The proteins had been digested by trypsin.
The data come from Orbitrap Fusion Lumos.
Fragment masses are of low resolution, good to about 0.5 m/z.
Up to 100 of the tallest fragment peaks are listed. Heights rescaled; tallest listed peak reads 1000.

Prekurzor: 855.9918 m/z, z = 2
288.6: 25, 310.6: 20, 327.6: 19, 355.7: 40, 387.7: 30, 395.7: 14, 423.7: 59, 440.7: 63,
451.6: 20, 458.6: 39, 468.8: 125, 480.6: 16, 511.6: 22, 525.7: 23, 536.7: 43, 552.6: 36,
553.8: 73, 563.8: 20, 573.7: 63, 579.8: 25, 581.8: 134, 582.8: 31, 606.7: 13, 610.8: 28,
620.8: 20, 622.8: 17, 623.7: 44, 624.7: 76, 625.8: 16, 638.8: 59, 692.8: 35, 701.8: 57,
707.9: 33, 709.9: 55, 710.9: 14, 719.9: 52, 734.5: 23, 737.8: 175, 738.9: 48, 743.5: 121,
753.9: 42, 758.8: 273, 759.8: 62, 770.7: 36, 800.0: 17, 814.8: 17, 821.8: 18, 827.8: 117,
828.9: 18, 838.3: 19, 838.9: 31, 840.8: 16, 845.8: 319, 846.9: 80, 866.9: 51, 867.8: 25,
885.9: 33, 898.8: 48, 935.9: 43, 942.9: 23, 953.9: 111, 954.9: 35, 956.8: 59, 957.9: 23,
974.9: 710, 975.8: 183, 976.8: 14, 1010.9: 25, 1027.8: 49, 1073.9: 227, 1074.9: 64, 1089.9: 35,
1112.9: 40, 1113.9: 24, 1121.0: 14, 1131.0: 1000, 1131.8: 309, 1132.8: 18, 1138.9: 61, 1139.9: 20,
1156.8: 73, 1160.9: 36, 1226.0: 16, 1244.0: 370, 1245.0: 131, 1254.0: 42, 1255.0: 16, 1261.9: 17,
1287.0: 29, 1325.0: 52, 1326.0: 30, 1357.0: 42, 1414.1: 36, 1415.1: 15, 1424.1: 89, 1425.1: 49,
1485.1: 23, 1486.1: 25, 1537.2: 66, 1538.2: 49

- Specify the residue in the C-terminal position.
  Arginine, R.

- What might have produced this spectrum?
  LLAGLLGVESGQDAVIR [confident]

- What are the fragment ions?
  m/z 288.6: y2
m/z 355.7: b4
m/z 387.7: y3
m/z 423.7: y8++
m/z 458.6: y4
m/z 468.8: b5
m/z 553.8: a6
m/z 573.7: y5
m/z 581.8: b6
m/z 582.8: b6 isotope
m/z 610.8: a7
m/z 620.8: b7-H2O
m/z 638.8: b7
m/z 701.8: y6
m/z 707.9: y14++
m/z 709.9: a8
m/z 719.9: b8-H2O
m/z 737.8: b8
m/z 738.9: b8 isotope
m/z 758.8: y7
m/z 759.8: y7 isotope
m/z 827.8: y8-H2O
m/z 828.9: y8-H2O isotope
m/z 845.8: y8
m/z 846.9: y8 isotope
m/z 866.9: b9
m/z 867.8: b9 isotope
m/z 935.9: b10-H2O
m/z 953.9: b10
m/z 954.9: b10 isotope
m/z 956.8: y9-H2O
m/z 974.9: y9
m/z 975.8: y9 isotope
m/z 1010.9: b11
m/z 1073.9: y10
m/z 1074.9: y10 isotope
m/z 1112.9: y11-H2O
m/z 1121.0: b12-H2O
m/z 1131.0: y11
m/z 1131.8: y11 isotope
m/z 1138.9: b12
m/z 1139.9: b12 isotope
m/z 1244.0: y12
m/z 1245.0: y12 isotope
m/z 1254.0: b13
m/z 1255.0: b13 isotope
m/z 1325.0: b14
m/z 1326.0: b14 isotope
m/z 1357.0: y13
m/z 1414.1: y14
m/z 1415.1: y14 isotope
m/z 1424.1: b15
m/z 1425.1: b15 isotope
m/z 1485.1: y15
m/z 1486.1: y15 isotope
m/z 1537.2: b16
m/z 1538.2: b16 isotope

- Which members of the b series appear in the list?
  b4, b5, b6, b7, b8, b9, b10, b11, b12, b13, b14, b15 and b16.

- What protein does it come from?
  Desiccation-related protein PCC13-62 (SELMODRAFT_143620, D8R4F9), residues 196 to 212.